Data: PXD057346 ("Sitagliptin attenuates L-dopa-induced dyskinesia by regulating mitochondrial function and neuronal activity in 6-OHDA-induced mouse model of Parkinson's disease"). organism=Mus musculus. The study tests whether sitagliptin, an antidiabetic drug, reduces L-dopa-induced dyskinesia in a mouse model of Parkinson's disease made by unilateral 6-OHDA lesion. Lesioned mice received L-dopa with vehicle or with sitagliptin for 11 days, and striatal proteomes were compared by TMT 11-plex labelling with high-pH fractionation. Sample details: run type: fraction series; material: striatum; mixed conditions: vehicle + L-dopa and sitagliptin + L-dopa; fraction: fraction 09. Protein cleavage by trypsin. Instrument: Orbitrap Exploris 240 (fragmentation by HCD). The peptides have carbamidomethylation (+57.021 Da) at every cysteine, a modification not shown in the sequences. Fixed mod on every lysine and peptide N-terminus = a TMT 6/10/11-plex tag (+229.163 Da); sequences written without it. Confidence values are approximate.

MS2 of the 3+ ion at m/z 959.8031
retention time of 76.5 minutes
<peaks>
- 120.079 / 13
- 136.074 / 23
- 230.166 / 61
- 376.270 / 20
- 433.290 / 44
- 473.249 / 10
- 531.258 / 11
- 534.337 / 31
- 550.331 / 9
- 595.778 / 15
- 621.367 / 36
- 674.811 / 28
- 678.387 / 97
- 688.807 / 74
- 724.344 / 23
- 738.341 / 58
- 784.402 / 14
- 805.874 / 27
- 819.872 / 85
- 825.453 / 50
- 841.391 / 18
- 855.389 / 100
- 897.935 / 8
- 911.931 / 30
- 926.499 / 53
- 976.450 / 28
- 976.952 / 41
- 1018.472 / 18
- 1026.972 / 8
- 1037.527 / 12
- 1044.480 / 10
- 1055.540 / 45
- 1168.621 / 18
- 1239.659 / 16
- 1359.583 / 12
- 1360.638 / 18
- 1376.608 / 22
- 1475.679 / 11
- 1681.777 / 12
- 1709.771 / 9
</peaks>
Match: GGEATRMEEGEVYAIETFGSTGK, probability 99%
Elemental formula: C118[13C]8H199N29[15N]2O43S; Precursor mass error: -13.7 ppm; Backbone bonds with an ion: 15 of 22; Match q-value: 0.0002; Source protein: Methionine aminopeptidase 2 (Metap2, O08663); Protein's organism: Mus musculus; Residues the ladder does not order: G1-E3, A4-E8, G10-E11
Assignments:
mz,ion
376.270,y1
433.290,y2
534.337,y3
621.367,y4
678.387,y5
825.453,y6
926.499,y7
1055.540,y8
1168.621,y9
1239.659,y10
473.249,b3
531.258,b8²⁺
595.778,b9²⁺
1376.608,b11
688.807,b11²⁺
1475.679,b12
738.341,b12²⁺
819.872,b13²⁺
1709.771,b14
855.389,b14²⁺
911.931,b15²⁺
976.450,b16²⁺
1026.972,b17²⁺
1037.527,y8-H2O
784.402,b6-NH3
1044.480,b8-NH3
1359.583,b11-NH3
1681.777,a14
120.079,imm F
136.074,imm Y
230.166,intact tag
976.952,b16²⁺+i